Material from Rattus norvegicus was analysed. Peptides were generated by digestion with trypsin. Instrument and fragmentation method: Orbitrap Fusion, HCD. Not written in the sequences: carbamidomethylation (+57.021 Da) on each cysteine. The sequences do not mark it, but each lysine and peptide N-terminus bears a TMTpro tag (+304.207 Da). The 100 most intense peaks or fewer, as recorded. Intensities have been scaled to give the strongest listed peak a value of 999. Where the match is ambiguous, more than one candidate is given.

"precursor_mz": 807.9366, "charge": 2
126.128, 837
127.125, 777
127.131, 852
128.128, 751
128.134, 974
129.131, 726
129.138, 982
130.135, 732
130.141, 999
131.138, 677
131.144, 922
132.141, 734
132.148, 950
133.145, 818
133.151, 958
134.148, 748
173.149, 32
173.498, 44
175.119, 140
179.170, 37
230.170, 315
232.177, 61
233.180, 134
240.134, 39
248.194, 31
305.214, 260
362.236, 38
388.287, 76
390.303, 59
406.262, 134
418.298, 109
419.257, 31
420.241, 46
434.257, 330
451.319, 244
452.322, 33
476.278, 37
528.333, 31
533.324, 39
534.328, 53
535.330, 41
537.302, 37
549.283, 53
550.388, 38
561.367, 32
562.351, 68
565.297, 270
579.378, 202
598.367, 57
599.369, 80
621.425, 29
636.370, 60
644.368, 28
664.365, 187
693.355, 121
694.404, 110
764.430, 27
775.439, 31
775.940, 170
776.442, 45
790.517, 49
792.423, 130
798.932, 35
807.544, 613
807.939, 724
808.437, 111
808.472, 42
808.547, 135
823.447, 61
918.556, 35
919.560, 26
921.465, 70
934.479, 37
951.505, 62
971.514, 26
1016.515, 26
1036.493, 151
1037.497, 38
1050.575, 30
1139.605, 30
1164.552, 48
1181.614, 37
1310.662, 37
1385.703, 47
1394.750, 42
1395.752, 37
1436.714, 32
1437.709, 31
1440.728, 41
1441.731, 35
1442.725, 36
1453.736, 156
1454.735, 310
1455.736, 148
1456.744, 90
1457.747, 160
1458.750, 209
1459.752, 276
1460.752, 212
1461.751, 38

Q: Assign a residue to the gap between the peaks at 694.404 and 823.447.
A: The spacing comes out at 129.043. That corresponds to glutamate (E), residue mass 129.043.

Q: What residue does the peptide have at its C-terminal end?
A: K, that is, lysine.

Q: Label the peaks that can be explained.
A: tag reporter at 130.141; tag reporter at 129.138; tag reporter at 128.134; tag reporter at 133.151; tag reporter at 132.148; tag reporter at 131.144; tag reporter at 127.131; tag reporter at 126.128; tag reporter at 133.145; tag reporter at 127.125; tag reporter at 128.128; tag reporter at 134.148; tag reporter at 132.141; tag reporter at 130.135; tag reporter at 129.131; prec²⁺ at 807.939; tag reporter at 131.138; b1 at 434.257; b2 at 565.297; whole tag at 305.214; y1 at 451.319; y2 at 579.378; b3 at 664.365; b6 at 1036.493; a1 at 406.262; b4 at 792.423; prec²⁺ 13C at 808.437; y3 at 694.404; b5 at 921.465; y2-NH3 at 562.351; y5 at 951.505; y4 at 823.447; a3 at 636.370; b7 at 1164.552; b6 13C at 1037.497; a2 at 537.302; y5-NH3 at 934.479; y7 at 1181.614; prec-H2O²⁺ at 798.932; y1 13C at 452.322; y2-H2O at 561.367; y6 at 1050.575; a4 at 764.430

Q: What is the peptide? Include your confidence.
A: EMVQEDQK (confident)

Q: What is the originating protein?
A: Golgi associated, gamma adaptin ear containing, ARF binding protein 1 (Gga1, A0A8I6GLY6), residues 199 to 206.

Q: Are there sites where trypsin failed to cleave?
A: No site was missed.

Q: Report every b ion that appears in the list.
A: b1, b2, b3, b4, b5, b6 and b7.

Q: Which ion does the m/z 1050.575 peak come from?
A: The peak at m/z 1050.575 comes from y6, that is, the last 6 residues (VQEDQK), charge 1+.